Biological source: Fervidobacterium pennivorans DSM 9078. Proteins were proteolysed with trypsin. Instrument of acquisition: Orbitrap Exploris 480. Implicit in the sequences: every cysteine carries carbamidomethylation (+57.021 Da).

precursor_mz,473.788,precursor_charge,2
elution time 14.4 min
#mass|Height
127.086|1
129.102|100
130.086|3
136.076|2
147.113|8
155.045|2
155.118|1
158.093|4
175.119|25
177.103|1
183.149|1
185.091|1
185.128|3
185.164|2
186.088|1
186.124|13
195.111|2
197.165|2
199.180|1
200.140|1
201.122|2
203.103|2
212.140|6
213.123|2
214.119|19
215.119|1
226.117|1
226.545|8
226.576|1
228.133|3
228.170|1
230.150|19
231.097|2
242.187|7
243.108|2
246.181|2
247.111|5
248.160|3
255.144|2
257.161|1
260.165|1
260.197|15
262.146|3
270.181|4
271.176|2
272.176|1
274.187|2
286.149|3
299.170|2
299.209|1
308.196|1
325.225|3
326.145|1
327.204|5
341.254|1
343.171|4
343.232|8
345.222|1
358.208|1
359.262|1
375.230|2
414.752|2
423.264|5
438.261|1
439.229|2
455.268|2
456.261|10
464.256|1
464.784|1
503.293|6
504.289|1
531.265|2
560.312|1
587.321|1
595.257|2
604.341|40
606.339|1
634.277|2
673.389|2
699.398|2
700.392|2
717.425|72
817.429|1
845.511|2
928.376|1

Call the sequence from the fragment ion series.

Charge 2+ and m/z 473.788 put the neutral mass of the precursor at 945.561 Da.

y series | from C-terminus | start H2O + H+ (19.018):
y1 175.119: +156.101 = R
y2 274.187: +99.068 = V
y3 375.230: +101.043 = T
y4 503.293: +128.063 = Q
y5 604.341: +101.048 = T
y6 717.425: +113.084 = L/I
Gap from the last y ion to MH+: 229.14 = perhaps K + T (order unknown)

Here is the b series, read from the N-terminus and starting from a proton (1.007):
b2 230.150: +229.143 = perhaps K + T (order unknown)
b3 343.232: +113.082 = L/I
b(n) 673.389: +330.157 = a gap, not read here
Last b -> MH+ - H2O (whole peptide): 255.17 = perhaps R + V (order unknown)

Combined: [229.143 Da]LTQTVR. These steps give only the mass of each gap. Any L could be I.

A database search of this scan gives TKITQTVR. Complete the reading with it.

229.143 = TK (calculated 229.143)
Calculated mass 945.561 Da; observed 945.561 Da.

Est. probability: 99%
Annotation:
158.093  y1-NH3
175.119  y1
201.122  int. TV
212.140  b2-H2O
213.123  b2-NH3
230.150  b2
242.187  int. KI
257.161  y2-NH3
274.187  y2
325.225  b3-H2O
343.232  b3
358.208  y3-NH3
375.230  y3
414.752  y7-NH3++
423.264  y7++
464.784  prec-H2O++
503.293  y4
587.321  y5-NH3
604.341  y5
673.389  b6
700.392  y6-NH3
717.425  y6